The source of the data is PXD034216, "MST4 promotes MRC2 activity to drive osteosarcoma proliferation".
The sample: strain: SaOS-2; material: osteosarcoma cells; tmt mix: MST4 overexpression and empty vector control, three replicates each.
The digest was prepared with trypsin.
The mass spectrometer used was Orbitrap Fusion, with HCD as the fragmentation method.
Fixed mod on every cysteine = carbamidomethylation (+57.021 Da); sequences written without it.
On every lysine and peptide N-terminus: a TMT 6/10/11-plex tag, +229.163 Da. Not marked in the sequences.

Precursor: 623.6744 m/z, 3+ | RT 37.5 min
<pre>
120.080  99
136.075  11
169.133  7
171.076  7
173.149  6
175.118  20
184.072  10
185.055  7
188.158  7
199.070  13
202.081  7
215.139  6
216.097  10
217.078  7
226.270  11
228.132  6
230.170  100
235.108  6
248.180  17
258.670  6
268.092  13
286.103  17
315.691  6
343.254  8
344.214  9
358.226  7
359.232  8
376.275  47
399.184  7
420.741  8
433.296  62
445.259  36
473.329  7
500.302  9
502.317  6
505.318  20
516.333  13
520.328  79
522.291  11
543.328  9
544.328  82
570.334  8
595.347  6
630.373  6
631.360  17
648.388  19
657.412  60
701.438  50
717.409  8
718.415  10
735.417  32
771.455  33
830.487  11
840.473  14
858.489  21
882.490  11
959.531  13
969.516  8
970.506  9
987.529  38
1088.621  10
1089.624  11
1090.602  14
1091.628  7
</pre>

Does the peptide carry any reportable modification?
No modifications to list.

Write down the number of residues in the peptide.
Number of residues: 13.

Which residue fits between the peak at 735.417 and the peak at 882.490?
The gap amounts to 147.073; the matching residue is phenylalanine (F) at residue mass 147.068.

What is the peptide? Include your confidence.
NTVINSEFSQSGK
Est. probability: 99%

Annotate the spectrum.
mz,ion
120.080,imm F
184.072,int(NS-H2O)
202.081,int(NS)
216.097,int(SQ)
228.132,int(IN)
230.170,cleaved tag
235.108,int(FS)
315.691,y4-H2O^2+
344.214,b1
376.275,y1
433.296,y2
445.259,b2
502.317,y3-H2O
516.333,a3
520.328,y3
544.328,b3
630.373,y4-H2O
631.360,y4-NH3
648.388,y4
657.412,b4
717.409,y5-H2O
735.417,y5
771.455,b5
830.487,a6
840.473,b6-H2O
858.489,b6
882.490,y6
959.531,a7
969.516,b7-H2O
970.506,b7-NH3
987.529,b7

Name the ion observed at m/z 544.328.
m/z 544.328 is identified as b3, representing the first 3 residues (NTV), charge 1+.